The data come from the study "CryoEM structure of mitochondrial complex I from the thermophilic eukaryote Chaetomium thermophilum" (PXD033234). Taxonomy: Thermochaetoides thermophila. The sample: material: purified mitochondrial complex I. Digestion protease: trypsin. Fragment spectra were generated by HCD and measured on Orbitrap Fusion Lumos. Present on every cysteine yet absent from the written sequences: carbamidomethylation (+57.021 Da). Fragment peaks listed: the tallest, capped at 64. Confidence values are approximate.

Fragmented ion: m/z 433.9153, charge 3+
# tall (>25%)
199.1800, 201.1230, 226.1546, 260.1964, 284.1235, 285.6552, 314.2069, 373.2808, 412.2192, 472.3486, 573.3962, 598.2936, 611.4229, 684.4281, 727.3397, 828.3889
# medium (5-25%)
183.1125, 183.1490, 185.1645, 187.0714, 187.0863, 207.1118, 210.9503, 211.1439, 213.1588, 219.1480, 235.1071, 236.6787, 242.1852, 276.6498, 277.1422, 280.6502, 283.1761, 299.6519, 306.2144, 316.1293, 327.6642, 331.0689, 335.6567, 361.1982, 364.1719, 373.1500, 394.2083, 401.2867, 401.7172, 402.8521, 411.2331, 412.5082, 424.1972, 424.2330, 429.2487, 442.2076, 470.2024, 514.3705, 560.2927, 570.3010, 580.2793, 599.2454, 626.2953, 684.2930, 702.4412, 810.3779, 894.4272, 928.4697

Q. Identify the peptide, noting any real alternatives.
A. {"KPGEWETVLIK": 0.99}

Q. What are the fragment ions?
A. y5 at 573.3962; y3 at 373.2808; y2 at 260.1964; b5 at 598.2936; internal-PGE at 284.1235; y4 at 472.3486; internal-TV at 201.1230; internal-TVL at 314.2069; b6 at 727.3397; b4 at 412.2192; b2 at 226.1546; b7 at 828.3889; y6-H2O at 684.4281; internal-PGEW at 470.2024; b7-H2O at 810.3779; y6 at 702.4412; internal-VL at 213.1588; internal-PGEWE at 599.2454; internal-VL-CO at 185.1645; y4^2 at 236.6787; b3 at 283.1761; internal-EW at 316.1293; y2-H2O at 242.1852; internal-GEW at 373.1500; a5 at 570.3010; internal-GE at 187.0714; b5^2 at 299.6519; internal-TV-H2O at 183.1125; b4-H2O at 394.2083; b6^2 at 364.1719

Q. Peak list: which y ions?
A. y2, y3, y4, y5 and y6.